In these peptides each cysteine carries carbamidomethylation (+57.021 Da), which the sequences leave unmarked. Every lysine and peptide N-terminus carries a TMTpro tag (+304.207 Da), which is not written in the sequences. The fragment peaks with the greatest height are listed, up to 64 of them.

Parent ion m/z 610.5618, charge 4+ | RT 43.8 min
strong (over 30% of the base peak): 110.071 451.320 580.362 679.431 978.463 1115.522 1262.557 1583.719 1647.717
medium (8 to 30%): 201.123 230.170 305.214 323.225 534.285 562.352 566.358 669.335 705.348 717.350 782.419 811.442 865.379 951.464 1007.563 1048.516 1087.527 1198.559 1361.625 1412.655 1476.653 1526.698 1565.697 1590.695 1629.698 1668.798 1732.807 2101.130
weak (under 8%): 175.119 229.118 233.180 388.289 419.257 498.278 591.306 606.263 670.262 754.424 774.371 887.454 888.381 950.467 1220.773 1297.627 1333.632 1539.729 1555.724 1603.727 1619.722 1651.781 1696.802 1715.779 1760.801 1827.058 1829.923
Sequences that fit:
#1 NDGNCIHM[Oxidation]VDNGIVEK | almost certain, 99%
Cleavages seen: 15 of 15
Source protein: Rap1 GTPase-GDP dissociation stimulator 1 (Rap1gds1, A0A0G2K1D2)
Residues: 346-361
Protein's organism: Rattus norvegicus
Measured neutral mass: 2438.218 Da
Assignments: 1647.717: b12 | 580.362: y2 | 1583.719: b12-CH4SO | 451.320: y1 | 679.431: y3 | 1115.522: b7 | 1262.557: b8 | 978.463: b6 | 110.071: imm(H) | 1476.653: b10 | 865.379: b5 | 562.352: y2-H2O | 1590.695: b11 | 1361.625: b9 | 1412.655: b10-CH4SO | 1526.698: b11-CH4SO | 1198.559: b8-CH4SO | 705.348: b4 | 534.285: b2 | 1087.527: a7 | 305.214: cleaved tag | 1629.698: b12-H2O | 201.123: internal VE-CO | 1732.807: a13 | 1619.722: a12 | 1760.801: b13 | 229.118: internal VE | 591.306: b3 | 950.467: a6 | 1297.627: b9-CH4SO | 1696.802: b13-CH4SO | 419.257: b1 | 1333.632: a9

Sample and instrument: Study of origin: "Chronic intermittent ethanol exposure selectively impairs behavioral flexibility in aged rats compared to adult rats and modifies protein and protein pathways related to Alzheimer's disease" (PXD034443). Source organism: Rattus norvegicus. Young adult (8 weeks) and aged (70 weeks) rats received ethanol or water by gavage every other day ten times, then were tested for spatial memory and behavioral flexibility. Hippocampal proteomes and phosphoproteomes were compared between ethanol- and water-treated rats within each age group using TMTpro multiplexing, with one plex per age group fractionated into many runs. Conditions of this sample: material: hippocampus; time: aged (70 weeks old at start); tmt mix: ethanol gavage and water gavage rats; fraction: 16. Protein cleavage by trypsin. What were the spectra measured on? Q Exactive HF.